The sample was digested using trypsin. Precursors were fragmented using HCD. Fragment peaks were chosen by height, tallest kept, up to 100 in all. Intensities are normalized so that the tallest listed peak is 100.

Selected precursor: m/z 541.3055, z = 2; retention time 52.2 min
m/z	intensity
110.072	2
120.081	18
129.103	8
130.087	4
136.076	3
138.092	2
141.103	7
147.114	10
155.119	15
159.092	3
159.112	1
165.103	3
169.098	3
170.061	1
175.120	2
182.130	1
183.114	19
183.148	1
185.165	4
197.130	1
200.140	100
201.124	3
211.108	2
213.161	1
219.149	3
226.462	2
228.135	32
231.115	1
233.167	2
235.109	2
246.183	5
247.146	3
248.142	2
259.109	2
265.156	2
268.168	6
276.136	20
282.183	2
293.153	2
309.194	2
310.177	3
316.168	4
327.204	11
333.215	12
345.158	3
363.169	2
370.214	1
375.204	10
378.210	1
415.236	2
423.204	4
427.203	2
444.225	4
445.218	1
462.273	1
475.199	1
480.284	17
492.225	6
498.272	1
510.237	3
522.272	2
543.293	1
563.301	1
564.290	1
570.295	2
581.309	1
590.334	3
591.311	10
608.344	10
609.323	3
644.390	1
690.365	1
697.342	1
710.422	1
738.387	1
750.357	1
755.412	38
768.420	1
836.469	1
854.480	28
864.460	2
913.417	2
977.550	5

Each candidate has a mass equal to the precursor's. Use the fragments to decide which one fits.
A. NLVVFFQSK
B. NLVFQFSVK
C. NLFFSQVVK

B

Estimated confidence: 99%
Identified fragments:
* 147.114 = y1
* 246.183 = y2
* 333.215 = y3
* 480.284 = y4
* 608.344 = y5
* 755.412 = y6
* 378.210 = y6++
* 854.480 = y7
* 228.135 = b2
* 327.204 = b3
* 129.103 = y1-H2O
* 130.087 = y1-NH3
* 462.273 = y4-H2O
* 590.334 = y5-H2O
* 591.311 = y5-NH3
* 738.387 = y6-NH3
* 836.469 = y7-H2O
* 211.108 = b2-NH3
* 309.194 = b3-H2O
* 310.177 = b3-NH3
* 200.140 = a2
* 185.165 = internal LV-CO
* 213.161 = internal LV
* 219.149 = internal VF-CO
* 235.109 = internal FS
* 247.146 = internal VF
* 248.142 = internal FQ-CO
* 276.136 = internal FQ
* 345.158 = internal QFS-H2O
* 363.169 = internal QFS
* 375.204 = internal VFQ
* 423.204 = internal FQF
* 510.237 = internal FQFS
* 522.272 = internal VFQF
* 120.081 = immonium F